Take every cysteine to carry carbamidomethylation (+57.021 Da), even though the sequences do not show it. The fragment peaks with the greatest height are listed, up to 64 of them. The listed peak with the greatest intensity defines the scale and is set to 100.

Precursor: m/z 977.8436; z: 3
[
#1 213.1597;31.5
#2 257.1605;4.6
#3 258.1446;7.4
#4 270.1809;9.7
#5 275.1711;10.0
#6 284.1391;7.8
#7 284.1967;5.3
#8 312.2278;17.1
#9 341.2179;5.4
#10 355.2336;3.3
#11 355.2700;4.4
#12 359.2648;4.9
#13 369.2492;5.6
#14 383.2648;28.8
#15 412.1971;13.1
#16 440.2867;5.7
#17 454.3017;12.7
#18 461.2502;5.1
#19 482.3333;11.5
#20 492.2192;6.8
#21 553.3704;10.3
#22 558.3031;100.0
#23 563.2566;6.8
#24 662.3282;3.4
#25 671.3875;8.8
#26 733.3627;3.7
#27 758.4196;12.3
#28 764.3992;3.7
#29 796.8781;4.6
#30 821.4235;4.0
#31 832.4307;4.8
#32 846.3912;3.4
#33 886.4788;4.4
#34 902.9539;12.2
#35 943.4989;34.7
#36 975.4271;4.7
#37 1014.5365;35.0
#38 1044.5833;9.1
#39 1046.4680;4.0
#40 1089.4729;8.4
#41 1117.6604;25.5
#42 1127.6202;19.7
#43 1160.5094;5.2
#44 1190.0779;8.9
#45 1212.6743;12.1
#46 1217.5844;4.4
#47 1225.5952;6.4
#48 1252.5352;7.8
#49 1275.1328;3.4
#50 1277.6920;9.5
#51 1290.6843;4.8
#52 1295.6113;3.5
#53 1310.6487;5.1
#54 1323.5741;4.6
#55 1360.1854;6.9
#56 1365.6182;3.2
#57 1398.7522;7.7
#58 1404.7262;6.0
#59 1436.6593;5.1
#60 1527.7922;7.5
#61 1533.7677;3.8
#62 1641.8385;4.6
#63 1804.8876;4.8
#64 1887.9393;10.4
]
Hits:
* IVVAVAPEHQPAWENYLAGQSLPWQK 99%
Molecular formula: C137H203N35O37
Precursor mass error: +0.4 ppm
Explained intensity: 78%
Backbone bonds with an ion: 19 of 25
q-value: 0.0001
From protein: Phosphoribosylformylglycinamidine synthase subunit PurL (purL, P72644)
Protein's organism: Synechocystis sp.
Neutral mass: 2930.509 Da
Fragment annotation: b2 (213.1597), y2-H2O (257.1605), y2-NH3 (258.1446), int VVA (270.1809), y2 (275.1711), int PW (284.1391), b3 (312.2278), int VAVA (341.2179), a4 (355.2700), int VVAV (369.2492), b4 (383.2648), int PWQ (412.1971), y3 (461.2502), b5 (482.3333), int PEHQ (492.2192), b6 (553.3704), y4 (558.3031), y5 (671.3875), y6 (758.4196), b14^2+ (764.3992), b15^2+ (821.4235), y7 (886.4788), b16^2+ (902.9539), y8 (943.4989), y9 (1014.5365), b10 (1044.5833), y10 (1127.6202), y20^2+ (1190.0779), b12 (1212.6743), y21^2+ (1225.5952), y22^2+ (1275.1328), y11 (1290.6843), y23^2+ (1310.6487), y24^2+ (1360.1854), b13 (1398.7522), y12 (1404.7262), b14 (1527.7922), y13 (1533.7677), b15 (1641.8385), b16 (1804.8876), y16 (1887.9393)

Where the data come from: Material from Synechocystis sp. PCC 6803 substr. GT-I was analysed. Sample conditions: strain: PCC 6803 substrain GT-I; material: cells; medium: BG-11; setting: turbidostat photobioreactor, artificial day-night light regime, 7% CO2. enzyme=trypsin. Acquisition details: instrument Q Exactive HF, fragmentation HCD.